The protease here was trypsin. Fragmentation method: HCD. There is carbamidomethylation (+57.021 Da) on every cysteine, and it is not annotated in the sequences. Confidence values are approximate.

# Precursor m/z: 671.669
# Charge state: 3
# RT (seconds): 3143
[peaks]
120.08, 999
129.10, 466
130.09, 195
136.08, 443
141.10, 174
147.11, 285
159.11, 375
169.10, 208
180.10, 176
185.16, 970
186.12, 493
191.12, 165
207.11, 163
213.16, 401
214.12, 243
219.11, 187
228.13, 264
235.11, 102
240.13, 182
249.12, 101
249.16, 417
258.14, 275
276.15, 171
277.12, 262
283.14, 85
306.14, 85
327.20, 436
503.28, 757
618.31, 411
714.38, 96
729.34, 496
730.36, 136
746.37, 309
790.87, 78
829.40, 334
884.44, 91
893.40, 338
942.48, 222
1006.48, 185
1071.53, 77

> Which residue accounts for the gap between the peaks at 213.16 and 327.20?
That is a gap of 114.04, so it matches asparagine (N) (residue mass 114.04).

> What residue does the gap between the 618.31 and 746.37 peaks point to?
Spacing 128.06 -> glutamine (Q), residue mass 128.06.

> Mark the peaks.
147.11 y1
276.15 y2
503.28 y5
618.31 y6
746.37 y7
893.40 y8
1006.48 y9
213.16 b2
327.20 b3
129.10 y1-H2O
130.09 y1-NH3
258.14 y2-H2O
729.34 y7-NH3
829.40 y8-CH4SO
942.48 y9-CH4SO
1071.53 y10-CH4SO
714.38 b7-NH3
185.16 a2
186.12 int(NV-CO)
191.12 int(FA-CO)
207.11 int(SF-CO)
214.12 int(NV)
219.11 int(FA)
228.13 int(LN)
235.11 int(SF)
249.12 int(FE-CO)
277.12 int(FE)
306.14 int(SFA)
120.08 imm(F)

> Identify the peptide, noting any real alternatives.
1. VLNVSFAFELM[Oxidation]QDGGLEK	99%

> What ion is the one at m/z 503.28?
Ion: y5. m/z: 503.28. Corresponds to the last 5 residues (GGLEK), charge 1+.

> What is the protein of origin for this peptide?
Alpha-parvin (PARVA, Q9NVD7), residues 324 to 341.

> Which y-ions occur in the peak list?
y1, y2, y5, y6, y7, y8 and y9.

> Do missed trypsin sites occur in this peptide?
None.